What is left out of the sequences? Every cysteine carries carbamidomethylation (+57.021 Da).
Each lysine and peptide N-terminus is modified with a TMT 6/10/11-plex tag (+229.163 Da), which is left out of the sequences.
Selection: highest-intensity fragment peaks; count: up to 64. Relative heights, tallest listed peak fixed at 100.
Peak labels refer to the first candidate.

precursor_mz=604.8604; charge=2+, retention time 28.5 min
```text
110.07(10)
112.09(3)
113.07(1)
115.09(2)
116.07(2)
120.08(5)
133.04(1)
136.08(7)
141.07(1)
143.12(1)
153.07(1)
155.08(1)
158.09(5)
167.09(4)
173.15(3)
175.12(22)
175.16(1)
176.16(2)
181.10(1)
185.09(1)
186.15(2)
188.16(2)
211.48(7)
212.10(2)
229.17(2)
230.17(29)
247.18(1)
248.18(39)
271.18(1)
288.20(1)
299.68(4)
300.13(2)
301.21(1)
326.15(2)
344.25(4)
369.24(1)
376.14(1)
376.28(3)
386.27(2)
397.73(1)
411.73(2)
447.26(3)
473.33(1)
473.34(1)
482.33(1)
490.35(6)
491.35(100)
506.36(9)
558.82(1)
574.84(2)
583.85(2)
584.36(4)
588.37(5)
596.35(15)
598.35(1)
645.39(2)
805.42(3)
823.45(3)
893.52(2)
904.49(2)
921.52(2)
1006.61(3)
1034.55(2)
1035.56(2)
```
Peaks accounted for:
175.12 y1+
288.20 y2+
823.45 y6+
386.27 b1+
411.73 b4++
921.52 b5+
158.09 y1-NH3+
271.18 y2-NH3+
482.33 b2-NH3+
645.39 b3-NH3+
805.42 b4-NH3+
904.49 b5-NH3+
893.52 a5+
596.35 prec-NH3++
112.09 immonium R-NH3
133.04 immonium C(cam)
136.08 immonium Y
230.17 intact tag
Best candidate: RIYCVLR (0.95)
Modified residues: only the fixed ones; Chemical formula: C51[13C]4H94N15[15N]O12S; Calculated mass: 1207.7062 Da; Precursor error: +0.0 ppm; Share of listed intensity explained: 29%; Bonds covered: 4 of 6; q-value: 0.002; Protein match: Small ribosomal subunit protein uS10 (rpsJ, Q31PV6); Residues: 50-56; Stretches of unproven order: I2-C4

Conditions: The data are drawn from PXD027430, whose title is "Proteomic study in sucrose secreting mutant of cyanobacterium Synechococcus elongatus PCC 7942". The sample was taken from Synechococcus elongatus PCC 7942 = FACHB-805. The sample: strain: PCC 7942. The enzyme used for digestion was trypsin. The peptides were measured on Q Exactive HF.